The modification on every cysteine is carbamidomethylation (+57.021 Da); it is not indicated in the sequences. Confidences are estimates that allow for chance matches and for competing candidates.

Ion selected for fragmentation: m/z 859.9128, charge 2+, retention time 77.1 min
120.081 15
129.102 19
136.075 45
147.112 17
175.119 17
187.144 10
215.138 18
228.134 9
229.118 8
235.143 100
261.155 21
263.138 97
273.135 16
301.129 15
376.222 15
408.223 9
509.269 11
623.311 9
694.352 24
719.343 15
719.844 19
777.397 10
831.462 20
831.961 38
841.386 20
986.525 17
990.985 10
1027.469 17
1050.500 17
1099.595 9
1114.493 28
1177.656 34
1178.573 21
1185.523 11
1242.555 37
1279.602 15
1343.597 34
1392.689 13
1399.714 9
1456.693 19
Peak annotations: y1+ at 147.112; y2+ at 261.155; y3+ at 408.223; y4+ at 509.269; y5+ at 623.311; y6+ at 694.352; y7+ at 841.386; y8+ at 1027.469; y9+ at 1114.493; y10+ at 1185.523; y11+ at 1242.555; y12+ at 1343.597; y13+ at 1456.693; b2+ at 263.138; b3+ at 376.222; y1-H2O+ at 129.102; y9-CH4SO+ at 1050.500; y12-CH4SO+ at 1279.602; y13-CH4SO+ at 1392.689; y13-H2O++ at 719.844; a2+ at 235.143; int. LT-CO at 187.144; int. LT at 215.138; imm(F) at 120.081; imm(Y) at 136.075
Best candidate: YVLTGASWM[Oxidation]ANTFNK (confidence 0.99)
PTMs: oxidation on M9; Calculated monoisotopic mass: 1717.8134 Da; Precursor error: -1.4 ppm; Explained intensity: 72%; Bonds covered: 13 of 14; Precursor neutral mass: 1717.811 Da

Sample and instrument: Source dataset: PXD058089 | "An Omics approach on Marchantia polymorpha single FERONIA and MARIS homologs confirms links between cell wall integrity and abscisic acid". Taxonomy: Marchantia polymorpha. Sample conditions: run type: fraction series; material: thallus with rhizoids; pooled conditions: Tak-1, Tak-2, Mpfer-1, Mpmri-1; extract: strong cation exchange fractionation; fraction: SCX fraction 7. Protease used: trypsin. Acquisition: HCD on Q Exactive Plus.